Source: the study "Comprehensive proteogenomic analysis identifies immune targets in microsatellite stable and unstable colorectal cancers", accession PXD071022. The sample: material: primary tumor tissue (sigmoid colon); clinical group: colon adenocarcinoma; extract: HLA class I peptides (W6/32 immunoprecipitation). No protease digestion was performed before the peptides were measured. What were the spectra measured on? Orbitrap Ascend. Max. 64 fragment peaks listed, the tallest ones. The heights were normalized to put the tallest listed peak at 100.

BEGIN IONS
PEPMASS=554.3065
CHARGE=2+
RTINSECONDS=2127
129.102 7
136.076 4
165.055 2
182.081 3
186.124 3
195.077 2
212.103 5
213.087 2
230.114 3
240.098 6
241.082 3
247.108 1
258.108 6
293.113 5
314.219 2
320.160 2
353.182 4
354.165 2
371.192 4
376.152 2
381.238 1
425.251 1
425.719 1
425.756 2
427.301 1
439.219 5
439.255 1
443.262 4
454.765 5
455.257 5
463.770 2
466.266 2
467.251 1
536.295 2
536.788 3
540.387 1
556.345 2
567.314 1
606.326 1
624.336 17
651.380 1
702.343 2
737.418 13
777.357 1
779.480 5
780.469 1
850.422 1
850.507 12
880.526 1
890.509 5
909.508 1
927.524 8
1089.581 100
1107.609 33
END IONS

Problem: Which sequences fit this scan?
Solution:
1. QELIGKKEY (prob. 99%)

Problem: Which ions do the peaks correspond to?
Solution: 136.076 is imm(Y), 182.081 is y1, 230.114 is a2, 240.098 is b2-H2O, 241.082 is b2-NH3, 258.108 is b2, 293.113 is y2-H2O, 314.219 is int GKK, 353.182 is b3-H2O, 354.165 is b3-NH3, 371.192 is b3, 425.756 is y7++, 427.301 is int IGKK, 439.219 is y3, 443.262 is int GKKE, 454.765 is b8-H2O++, 455.257 is b8-NH3++, 463.770 is b8++, 466.266 is b4-H2O, 467.251 is b4-NH3, 567.314 is y4, 606.326 is y5-H2O, 624.336 is y5, 651.380 is b6-H2O, 737.418 is y6, 779.480 is b7-H2O, 780.469 is b7-NH3, 850.507 is y7, 909.508 is b8-NH3, 1107.609 is p

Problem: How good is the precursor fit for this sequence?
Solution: The deviation from the calculated m/z of 554.3059 is +1.1 ppm.

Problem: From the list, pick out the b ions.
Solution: b2, b3 and b8.

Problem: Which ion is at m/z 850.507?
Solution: m/z 850.507, ion y7, the last 7 residues (LIGKKEY), charge 1+.

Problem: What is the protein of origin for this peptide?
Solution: Mis18-binding protein 1 (MIS18BP1, Q6P0N0), residues 582 to 590.